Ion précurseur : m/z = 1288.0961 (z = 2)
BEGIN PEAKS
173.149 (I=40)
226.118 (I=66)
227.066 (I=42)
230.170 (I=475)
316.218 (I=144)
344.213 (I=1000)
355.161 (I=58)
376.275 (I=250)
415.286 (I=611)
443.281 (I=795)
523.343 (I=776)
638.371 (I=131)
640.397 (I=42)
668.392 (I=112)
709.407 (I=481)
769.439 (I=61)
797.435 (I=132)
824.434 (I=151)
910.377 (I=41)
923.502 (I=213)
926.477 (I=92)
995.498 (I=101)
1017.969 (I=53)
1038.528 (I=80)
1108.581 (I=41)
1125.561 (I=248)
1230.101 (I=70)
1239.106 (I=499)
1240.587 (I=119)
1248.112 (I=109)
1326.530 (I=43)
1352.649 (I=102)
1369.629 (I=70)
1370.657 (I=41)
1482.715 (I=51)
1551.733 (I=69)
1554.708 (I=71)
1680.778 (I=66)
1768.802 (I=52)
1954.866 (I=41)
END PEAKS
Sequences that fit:
* (tmt)-NVPQEES(ph)LEDSDVDADFK(tmt) - secure
Modified residues: a TMT 6/10/11-plex tag on the N-terminus, phosphorylation on S7 and a TMT 6/10/11-plex tag on K18
Molecular formula: C101[13C]8H170N23[15N]2O44P
Bond coverage: 16 of 17
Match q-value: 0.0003
Source protein: Importin subunit alpha-4 (Kpna3, O35344)
Order not shown by the fragments: P3-Q4
Fragment annotation:
BEGIN PEAKS
173.149 (I=40) none
226.118 (I=66) PQ internal
227.066 (I=42) none
230.170 (I=475) cleaved tag
316.218 (I=144) a1
344.213 (I=1000) b1
355.161 (I=58) PQE internal
376.275 (I=250) y1
415.286 (I=611) a2
443.281 (I=795) b2
523.343 (I=776) y2
638.371 (I=131) y3
640.397 (I=42) a4
668.392 (I=112) b4
709.407 (I=481) y4
769.439 (I=61) a5
797.435 (I=132) b5
824.434 (I=151) y5
910.377 (I=41) none
923.502 (I=213) y6
926.477 (I=92) b6
995.498 (I=101) b7-H3PO4
1017.969 (I=53) y16-H3PO4(2+)
1038.528 (I=80) y7
1108.581 (I=41) b8-H3PO4
1125.561 (I=248) y8
1230.101 (I=70) none
1239.106 (I=499) precursor-H3PO4(2+)
1240.587 (I=119) y9
1248.112 (I=109) none
1326.530 (I=43) none
1352.649 (I=102) b10-H3PO4
1369.629 (I=70) y10
1370.657 (I=41) none
1482.715 (I=51) y11
1551.733 (I=69) y12-H3PO4
1554.708 (I=71) b12-H3PO4
1680.778 (I=66) y13-H3PO4
1768.802 (I=52) b14-H3PO4
1954.866 (I=41) b16-H3PO4
END PEAKS

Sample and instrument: Sample source (organism): Mus musculus. The protein sample was treated with trypsin for digestion. The spectra were recorded on Orbitrap Fusion Lumos.